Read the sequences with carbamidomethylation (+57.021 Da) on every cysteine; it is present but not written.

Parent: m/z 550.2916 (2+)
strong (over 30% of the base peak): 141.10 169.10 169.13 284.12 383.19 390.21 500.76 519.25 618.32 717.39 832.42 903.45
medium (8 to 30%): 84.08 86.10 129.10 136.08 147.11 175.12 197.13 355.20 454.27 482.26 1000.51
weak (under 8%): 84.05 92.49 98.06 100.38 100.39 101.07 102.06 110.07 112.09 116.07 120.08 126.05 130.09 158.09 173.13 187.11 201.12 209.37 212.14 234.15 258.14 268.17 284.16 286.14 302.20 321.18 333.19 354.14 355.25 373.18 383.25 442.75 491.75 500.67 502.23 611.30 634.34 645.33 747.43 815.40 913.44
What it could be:
1. VPADVVEGSAR (0.99)
Calculated monoisotopic mass: 1098.5669 Da
Error: +1.6 ppm
Cleavages seen: 9 of 10
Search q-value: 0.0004
Measured neutral mass: 1098.569 Da
Order not fixed by the main ion series: S9-A10
Peak assignments:
y_1	175.12
y_3	333.19
y_4	390.21
y_5	519.25
y_6	618.32
y_7	717.39
y_8	832.42
y_9	903.45
y_10	1000.51
y_10++	500.76
b_2	197.13
b_3	268.17
b_4	383.19
b_5	482.26
y_1-NH3	158.09
y_4-NH3	373.18
y_5-NH3	502.23
y_10-H2O++	491.75
a_2	169.13
a_4	355.20
a_5	454.27
int(PA-CO)	141.10
int(PA)	169.10
int(PAD)	284.12
int(ADV)	286.14
int(PADVVE)	611.30
imm. E-H2O	84.05
imm. E	102.06
imm. R-NH3	112.09

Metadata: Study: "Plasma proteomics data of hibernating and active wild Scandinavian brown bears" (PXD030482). Source organism: Ursus arctos arctos. The digesting enzyme was trypsin. Peptides were fragmented with HCD and the spectra were recorded on Q Exactive HF.